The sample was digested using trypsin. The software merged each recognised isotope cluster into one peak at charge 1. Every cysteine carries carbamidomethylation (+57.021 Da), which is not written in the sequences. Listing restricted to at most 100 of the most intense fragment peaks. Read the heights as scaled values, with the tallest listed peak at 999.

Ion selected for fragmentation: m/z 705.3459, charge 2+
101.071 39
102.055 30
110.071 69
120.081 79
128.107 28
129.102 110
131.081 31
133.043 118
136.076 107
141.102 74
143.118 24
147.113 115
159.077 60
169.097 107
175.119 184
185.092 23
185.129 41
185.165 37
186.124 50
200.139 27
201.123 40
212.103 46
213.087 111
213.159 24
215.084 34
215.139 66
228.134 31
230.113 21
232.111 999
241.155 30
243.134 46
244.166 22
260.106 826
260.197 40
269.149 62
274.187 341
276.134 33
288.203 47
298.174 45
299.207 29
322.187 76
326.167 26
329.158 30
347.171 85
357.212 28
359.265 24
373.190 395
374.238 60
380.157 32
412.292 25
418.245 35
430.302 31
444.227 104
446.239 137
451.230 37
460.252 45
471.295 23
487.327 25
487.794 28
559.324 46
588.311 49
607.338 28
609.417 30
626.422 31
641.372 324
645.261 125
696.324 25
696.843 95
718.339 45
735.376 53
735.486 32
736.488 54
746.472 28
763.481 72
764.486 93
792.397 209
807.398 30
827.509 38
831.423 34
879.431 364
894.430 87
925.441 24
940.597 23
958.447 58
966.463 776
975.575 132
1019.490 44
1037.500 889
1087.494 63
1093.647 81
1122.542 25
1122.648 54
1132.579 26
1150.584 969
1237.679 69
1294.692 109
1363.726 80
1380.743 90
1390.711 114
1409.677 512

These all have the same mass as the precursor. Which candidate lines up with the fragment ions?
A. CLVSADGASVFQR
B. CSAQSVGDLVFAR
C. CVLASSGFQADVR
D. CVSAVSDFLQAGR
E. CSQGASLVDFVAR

Select C (CVLASSGFQADVR). Matched b and y ion counts: 4 for A, 1 for B, 13 for C, 3 for D and 1 for E.

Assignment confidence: 0.99
Fragment matches: Imm-Q = 101.071 | Imm-F = 120.081 | int AS-CO = 131.081 | a1 = 133.043 | int AS = 159.077 | y1 = 175.119 | int LA = 185.129 | int VL-CO = 185.165 | int VL = 213.159 | a2 = 232.111 | b2 = 260.106 | y2 = 274.187 | int FQ = 276.134 | int FQA = 347.171 | b3 = 373.190 | b4 = 444.227 | y4 = 460.252 | y5 = 588.311 | y6 = 735.376 | y7 = 792.397 | y8 = 879.431 | y9 = 966.463 | y10-H2O = 1019.490 | y10 = 1037.500 | y11-H2O = 1132.579 | y11 = 1150.584 | precursor = 1409.677